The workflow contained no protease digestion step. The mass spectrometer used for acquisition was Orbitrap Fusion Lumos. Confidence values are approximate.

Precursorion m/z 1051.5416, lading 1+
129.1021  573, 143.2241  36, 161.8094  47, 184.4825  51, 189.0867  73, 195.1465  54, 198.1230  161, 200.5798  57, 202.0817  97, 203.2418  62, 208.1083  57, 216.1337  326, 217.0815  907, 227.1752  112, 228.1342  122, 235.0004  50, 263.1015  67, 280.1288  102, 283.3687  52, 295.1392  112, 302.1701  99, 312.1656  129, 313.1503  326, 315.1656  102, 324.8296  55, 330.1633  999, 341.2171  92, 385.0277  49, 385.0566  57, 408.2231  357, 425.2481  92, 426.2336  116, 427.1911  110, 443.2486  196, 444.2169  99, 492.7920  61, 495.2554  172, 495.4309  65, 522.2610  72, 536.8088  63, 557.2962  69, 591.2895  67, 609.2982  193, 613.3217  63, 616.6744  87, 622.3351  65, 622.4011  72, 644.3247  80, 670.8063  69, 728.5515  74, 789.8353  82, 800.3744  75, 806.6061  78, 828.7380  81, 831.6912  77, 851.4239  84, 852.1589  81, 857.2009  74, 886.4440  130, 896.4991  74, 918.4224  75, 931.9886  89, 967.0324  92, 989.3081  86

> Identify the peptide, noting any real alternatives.
SEIINSKNF
Confidence in the match: 0.99

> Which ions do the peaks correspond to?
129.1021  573 unknown, 143.2241  36 unknown, 161.8094  47 unknown, 184.4825  51 unknown, 189.0867  73 a2, 195.1465  54 unknown, 198.1230  161 unknown, 200.5798  57 unknown, 202.0817  97 unknown, 203.2418  62 unknown, 208.1083  57 unknown, 216.1337  326 unknown, 217.0815  907 b2, 227.1752  112 unknown, 228.1342  122 unknown, 235.0004  50 unknown, 263.1015  67 unknown, 280.1288  102 y2, 283.3687  52 unknown, 295.1392  112 unknown, 302.1701  99 a3, 312.1656  129 unknown, 313.1503  326 unknown, 315.1656  102 internal-INS, 324.8296  55 unknown, 330.1633  999 b3, 341.2171  92 internal-IIN, 385.0277  49 unknown, 385.0566  57 unknown, 408.2231  357 y3, 425.2481  92 unknown, 426.2336  116 unknown, 427.1911  110 unknown, 443.2486  196 b4, 444.2169  99 internal-NSKN, 492.7920  61 unknown, 495.2554  172 y4, 495.4309  65 unknown, 522.2610  72 unknown, 536.8088  63 unknown, 557.2962  69 b5, 591.2895  67 y5-H2O, 609.2982  193 y5, 613.3217  63 unknown, 616.6744  87 unknown, 622.3351  65 unknown, 622.4011  72 unknown, 644.3247  80 b6, 670.8063  69 unknown, 728.5515  74 unknown, 789.8353  82 unknown, 800.3744  75 unknown, 806.6061  78 unknown, 828.7380  81 unknown, 831.6912  77 unknown, 851.4239  84 unknown, 852.1589  81 unknown, 857.2009  74 unknown, 886.4440  130 unknown, 896.4991  74 unknown, 918.4224  75 unknown, 931.9886  89 unknown, 967.0324  92 unknown, 989.3081  86 unknown